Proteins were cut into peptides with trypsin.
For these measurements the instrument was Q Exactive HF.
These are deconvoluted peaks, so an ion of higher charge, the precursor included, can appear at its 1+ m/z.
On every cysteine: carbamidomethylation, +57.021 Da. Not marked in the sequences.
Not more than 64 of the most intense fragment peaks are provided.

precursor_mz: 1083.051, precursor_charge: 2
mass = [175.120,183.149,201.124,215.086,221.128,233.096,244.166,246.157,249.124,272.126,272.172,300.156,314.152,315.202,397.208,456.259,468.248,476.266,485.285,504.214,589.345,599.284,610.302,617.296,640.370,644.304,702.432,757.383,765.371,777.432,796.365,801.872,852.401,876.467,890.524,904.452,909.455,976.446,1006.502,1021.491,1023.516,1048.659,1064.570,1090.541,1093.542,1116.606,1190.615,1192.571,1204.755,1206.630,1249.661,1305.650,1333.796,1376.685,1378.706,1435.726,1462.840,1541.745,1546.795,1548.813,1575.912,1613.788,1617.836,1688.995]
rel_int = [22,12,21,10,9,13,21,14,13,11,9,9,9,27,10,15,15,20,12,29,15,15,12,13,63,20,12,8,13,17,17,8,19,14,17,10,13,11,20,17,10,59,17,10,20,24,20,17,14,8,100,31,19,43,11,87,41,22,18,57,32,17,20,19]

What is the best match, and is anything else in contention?
- MTVGDIIGEPFDIHPEVAPK, almost certain

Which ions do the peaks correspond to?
[(215.086, "b2-H2O"), (233.096, "b2"), (244.166, "y2"), (272.126, "internal VGD"), (300.156, "internal IGE"), (314.152, "b3-H2O"), (315.202, "y3"), (397.208, "internal IGEP"), (504.214, "b5"), (599.284, "b6-H2O"), (610.302, "internal PFDIH"), (617.296, "b6"), (640.370, "y6"), (777.432, "y7"), (1249.661, "y11"), (1378.706, "y12"), (1435.726, "y13"), (1548.813, "y14")]

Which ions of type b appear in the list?
b2, b5 and b6.

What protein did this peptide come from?
Oligopeptide transport ATP-binding protein OppF (oppF4, A0ABY3YZW4), residues 119 to 138.

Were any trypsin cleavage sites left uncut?
There are none.